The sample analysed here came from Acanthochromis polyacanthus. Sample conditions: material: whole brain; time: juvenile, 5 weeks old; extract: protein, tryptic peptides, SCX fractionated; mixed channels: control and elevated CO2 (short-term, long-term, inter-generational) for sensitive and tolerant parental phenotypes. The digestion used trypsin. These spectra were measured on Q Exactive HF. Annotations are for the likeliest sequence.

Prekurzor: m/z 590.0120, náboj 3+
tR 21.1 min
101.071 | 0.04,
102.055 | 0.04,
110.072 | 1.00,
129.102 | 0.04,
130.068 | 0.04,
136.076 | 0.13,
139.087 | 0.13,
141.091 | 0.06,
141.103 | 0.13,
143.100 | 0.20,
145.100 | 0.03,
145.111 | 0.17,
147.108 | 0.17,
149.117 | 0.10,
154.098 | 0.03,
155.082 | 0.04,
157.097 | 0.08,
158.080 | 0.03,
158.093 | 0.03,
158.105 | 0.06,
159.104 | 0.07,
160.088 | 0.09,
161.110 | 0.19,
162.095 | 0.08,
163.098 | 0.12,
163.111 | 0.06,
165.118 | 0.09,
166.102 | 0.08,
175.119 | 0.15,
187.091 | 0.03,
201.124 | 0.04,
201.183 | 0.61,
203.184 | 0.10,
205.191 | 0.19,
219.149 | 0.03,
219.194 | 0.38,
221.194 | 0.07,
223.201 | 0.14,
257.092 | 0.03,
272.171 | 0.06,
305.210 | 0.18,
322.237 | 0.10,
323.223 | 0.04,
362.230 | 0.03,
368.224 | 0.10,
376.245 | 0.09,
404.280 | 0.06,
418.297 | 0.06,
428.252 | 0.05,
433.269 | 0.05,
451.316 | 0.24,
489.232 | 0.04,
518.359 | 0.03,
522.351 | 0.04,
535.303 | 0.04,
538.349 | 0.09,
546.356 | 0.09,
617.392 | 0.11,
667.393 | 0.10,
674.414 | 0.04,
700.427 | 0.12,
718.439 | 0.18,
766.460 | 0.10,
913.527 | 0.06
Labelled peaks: imm. H at 110.07 | y1 at 451.32 | whole tag at 305.21 | b5 at 718.44 | b5-H2O at 700.43 | b4 at 617.39 | y4 at 766.46 | y3 at 667.39 | b1 at 376.25 | y2 at 538.35 | b3 at 546.36 | y5 at 913.53 | b2 at 433.27 | b6^2+ at 428.25 | imm. E at 102.06 | a3 at 518.36
Top hit: [iTRAQ8plex]-AGLATHFVESK[iTRAQ8plex]
Assignment confidence: 99%
Modified residues: an iTRAQ 8-plex tag on the N-terminus and an iTRAQ 8-plex tag on K11; Mass error: +0.1 ppm; Explained intensity: 35%; Bond coverage: 10 of 10; Protein: 3-hydroxyisobutyryl-CoA hydrolase (A0A3Q1F8U6); Residues: 187-197